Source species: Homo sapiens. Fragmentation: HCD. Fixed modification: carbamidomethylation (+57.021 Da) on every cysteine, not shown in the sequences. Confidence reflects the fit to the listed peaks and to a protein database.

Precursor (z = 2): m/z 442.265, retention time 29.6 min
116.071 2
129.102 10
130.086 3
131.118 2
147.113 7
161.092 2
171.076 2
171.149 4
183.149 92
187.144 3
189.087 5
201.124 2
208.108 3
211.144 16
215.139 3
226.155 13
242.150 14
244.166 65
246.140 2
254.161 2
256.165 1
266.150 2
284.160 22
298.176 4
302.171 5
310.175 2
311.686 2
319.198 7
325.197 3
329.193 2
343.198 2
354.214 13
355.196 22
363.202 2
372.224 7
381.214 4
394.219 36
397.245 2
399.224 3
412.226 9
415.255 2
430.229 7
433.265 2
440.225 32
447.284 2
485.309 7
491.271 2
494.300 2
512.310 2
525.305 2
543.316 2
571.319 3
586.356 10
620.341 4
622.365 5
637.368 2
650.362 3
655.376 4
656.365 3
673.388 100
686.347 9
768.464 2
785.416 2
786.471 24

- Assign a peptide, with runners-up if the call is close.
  {"PISTIQPK": "99%"}

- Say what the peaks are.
  129.102 y1-H2O; 130.086 y1-NH3; 147.113 y1; 161.092 internal ST-CO; 171.076 internal ST-H2O; 183.149 a2; 187.144 internal TI-CO; 189.087 internal ST; 201.124 internal IS; 211.144 b2; 215.139 internal TI; 226.155 y2-H2O; 242.150 internal IQ; 244.166 y2; 284.160 internal IST-H2O; 298.176 b3; 302.171 internal IST; 343.198 internal TIQ; 354.214 y3-H2O; 355.196 y3-NH3; 372.224 y3; 381.214 b4-H2O; 399.224 b4; 415.255 internal ISTI; 430.229 internal STIQ; 433.265 prec-H2O²⁺; 485.309 y4; 494.300 b5-H2O; 512.310 b5; 586.356 y5; 655.376 y6-H2O; 656.365 y6-NH3; 673.388 y6; 768.464 y7-H2O; 786.471 y7

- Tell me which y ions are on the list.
  y1, y2, y3, y4, y5, y6 and y7.

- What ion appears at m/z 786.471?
  The identity of the m/z 786.471 peak is y7: the last 7 residues (ISTIQPK), charge 1+.

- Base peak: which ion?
  The peak at m/z 673.388 is y6: the last 6 residues (STIQPK), charge 1+.

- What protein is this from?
  Complement component C8 gamma chain (C8G, P07360), residues 32 to 39.